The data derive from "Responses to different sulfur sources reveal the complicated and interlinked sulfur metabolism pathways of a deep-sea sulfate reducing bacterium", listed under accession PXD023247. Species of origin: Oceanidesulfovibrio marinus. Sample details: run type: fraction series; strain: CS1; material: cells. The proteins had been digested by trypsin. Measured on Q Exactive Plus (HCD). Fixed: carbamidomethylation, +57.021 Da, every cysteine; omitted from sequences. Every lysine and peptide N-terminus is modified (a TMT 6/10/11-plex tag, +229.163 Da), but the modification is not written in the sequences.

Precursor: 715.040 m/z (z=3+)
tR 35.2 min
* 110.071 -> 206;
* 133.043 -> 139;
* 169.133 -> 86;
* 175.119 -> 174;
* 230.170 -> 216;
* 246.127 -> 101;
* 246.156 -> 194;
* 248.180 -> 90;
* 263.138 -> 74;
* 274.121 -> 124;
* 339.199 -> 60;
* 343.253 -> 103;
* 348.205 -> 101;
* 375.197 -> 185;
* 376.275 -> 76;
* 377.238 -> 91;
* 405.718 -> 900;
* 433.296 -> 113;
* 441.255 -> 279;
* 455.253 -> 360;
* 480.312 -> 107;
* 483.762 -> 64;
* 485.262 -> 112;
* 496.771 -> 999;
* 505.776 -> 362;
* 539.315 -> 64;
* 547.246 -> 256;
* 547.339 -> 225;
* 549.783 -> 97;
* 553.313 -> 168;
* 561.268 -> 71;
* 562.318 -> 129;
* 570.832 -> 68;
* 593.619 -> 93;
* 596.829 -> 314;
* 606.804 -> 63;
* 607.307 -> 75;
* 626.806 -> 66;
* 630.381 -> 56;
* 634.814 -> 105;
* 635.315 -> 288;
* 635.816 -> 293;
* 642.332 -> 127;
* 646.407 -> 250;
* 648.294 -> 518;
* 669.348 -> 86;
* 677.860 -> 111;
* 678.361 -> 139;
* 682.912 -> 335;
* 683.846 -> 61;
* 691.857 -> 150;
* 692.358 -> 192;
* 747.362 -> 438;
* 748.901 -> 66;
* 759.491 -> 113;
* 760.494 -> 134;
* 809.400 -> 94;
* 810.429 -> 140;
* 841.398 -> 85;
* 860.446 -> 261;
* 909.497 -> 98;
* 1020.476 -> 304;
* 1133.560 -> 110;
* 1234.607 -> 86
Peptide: LHSQDVTLCLVTGDEAR
Probability: 99%
Molecular formula: C87[13C]4H152N25[15N]O31S
Calculated monoisotopic mass: 2142.0942 Da
Matched intensity: 60%
Bonds covered: 14 of 16
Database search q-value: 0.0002
Order not fixed by the main ion series: S3-Q4, G13-D14
Ion assignments:
  110.071 imm H
  133.043 imm C(cam)
  175.119 y1
  230.170 whole tag
  246.127 int(LC-CO)
  246.156 y2
  274.121 int(LC)
  339.199 b4-H2O²⁺
  343.253 b1
  348.205 b4²⁺
  375.197 y3
  405.718 b5²⁺
  455.253 b6²⁺
  480.312 b2
  496.771 b7-H2O²⁺
  505.776 b7²⁺
  547.246 y5
  553.313 b8-H2O²⁺
  562.318 b8²⁺
  642.332 b9²⁺
  648.294 y6
  747.362 y7
  810.429 b5
  860.446 y8
  909.497 b6
  1020.476 y9
  1133.560 y10
  1234.607 y11
Apparently also in the isolation window: FPGVSHNENGLIVNGK (3+), giving y1 376.275, y2 433.296, y3 547.339, b4 630.381, y4 646.407, y5 759.491